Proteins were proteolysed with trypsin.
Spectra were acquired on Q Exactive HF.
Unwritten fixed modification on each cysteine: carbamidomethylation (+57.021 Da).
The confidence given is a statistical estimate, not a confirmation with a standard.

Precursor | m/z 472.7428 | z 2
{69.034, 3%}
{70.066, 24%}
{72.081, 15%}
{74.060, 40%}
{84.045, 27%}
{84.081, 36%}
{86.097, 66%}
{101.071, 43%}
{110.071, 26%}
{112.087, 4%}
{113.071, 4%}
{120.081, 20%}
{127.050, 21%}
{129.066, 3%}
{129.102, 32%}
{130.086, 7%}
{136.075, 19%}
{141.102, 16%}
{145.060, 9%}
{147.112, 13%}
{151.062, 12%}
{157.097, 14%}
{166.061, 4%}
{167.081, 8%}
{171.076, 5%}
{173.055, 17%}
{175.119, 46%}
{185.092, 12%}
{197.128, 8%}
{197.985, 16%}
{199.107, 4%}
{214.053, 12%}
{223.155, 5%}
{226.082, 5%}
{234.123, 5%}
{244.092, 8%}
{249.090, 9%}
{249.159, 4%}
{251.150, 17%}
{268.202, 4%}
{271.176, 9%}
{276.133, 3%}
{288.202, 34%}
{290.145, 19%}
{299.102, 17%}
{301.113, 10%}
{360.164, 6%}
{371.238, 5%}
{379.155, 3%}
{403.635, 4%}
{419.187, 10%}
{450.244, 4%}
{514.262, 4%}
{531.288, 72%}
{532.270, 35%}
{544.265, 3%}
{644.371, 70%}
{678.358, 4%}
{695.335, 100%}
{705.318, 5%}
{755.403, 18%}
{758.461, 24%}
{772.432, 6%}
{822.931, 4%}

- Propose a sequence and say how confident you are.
  GDQINEIR, confident

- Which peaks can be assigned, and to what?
  y4 (531.288); y5 (644.371); imm L/I (86.097); y1 (175.119); imm Q (101.071); y2 (288.202); imm E-H2O (84.045); y6-NH3 (755.403); b2 (173.055); b3 (301.113); y2-NH3 (271.176); a2 (145.060); y6 (772.432); y4-NH3 (514.262); imm R-NH3 (112.087)

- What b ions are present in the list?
  b2 and b3.

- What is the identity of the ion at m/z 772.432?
  The ion at m/z 772.432 is y6, corresponding to the last 6 residues (QINEIR), charge 1+.

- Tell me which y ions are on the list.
  y1, y2, y4, y5 and y6.

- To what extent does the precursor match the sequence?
  The m/z calculates to 472.7434, so the error is -1.3 ppm.